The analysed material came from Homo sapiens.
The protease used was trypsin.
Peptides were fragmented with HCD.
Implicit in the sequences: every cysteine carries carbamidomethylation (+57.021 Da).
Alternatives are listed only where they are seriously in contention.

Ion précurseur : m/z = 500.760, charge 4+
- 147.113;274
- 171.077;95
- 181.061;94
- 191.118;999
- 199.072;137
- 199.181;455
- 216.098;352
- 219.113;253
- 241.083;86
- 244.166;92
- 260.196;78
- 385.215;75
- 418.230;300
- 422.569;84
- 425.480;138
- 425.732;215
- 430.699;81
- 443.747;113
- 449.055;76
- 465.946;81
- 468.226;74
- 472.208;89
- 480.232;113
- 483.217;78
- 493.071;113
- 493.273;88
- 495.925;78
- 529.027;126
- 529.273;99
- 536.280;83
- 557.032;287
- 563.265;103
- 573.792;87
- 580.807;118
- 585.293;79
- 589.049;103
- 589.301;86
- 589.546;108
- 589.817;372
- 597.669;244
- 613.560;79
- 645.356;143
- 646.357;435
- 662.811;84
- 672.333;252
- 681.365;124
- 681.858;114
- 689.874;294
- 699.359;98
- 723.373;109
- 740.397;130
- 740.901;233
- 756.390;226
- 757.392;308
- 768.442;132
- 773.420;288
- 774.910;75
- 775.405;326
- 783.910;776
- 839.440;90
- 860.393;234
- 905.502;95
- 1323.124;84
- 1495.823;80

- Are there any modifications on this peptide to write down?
  None to report.

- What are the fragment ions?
  147.113: y1 | 191.118: a2 | 216.098: internal SQ | 219.113: b2 | 385.215: y3 | 580.807: y9-H2O^2 | 589.817: y9^2 | 646.357: y10^2 | 681.365: y11-NH3^2 | 689.874: y11^2 | 740.397: y12^2 | 740.901: y12^2 iso1 | 768.442: y6 | 774.910: y13-H2O^2 | 775.405: y13-NH3^2 | 783.910: y13^2 | 839.440: y14-NH3^2 | 905.502: y7

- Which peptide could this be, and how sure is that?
  AFSQSTSLCIHQRVHTK [confident]

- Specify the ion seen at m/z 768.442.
  At m/z 768.442 the ion is y6, which denotes the last 6 residues (QRVHTK), charge 1+.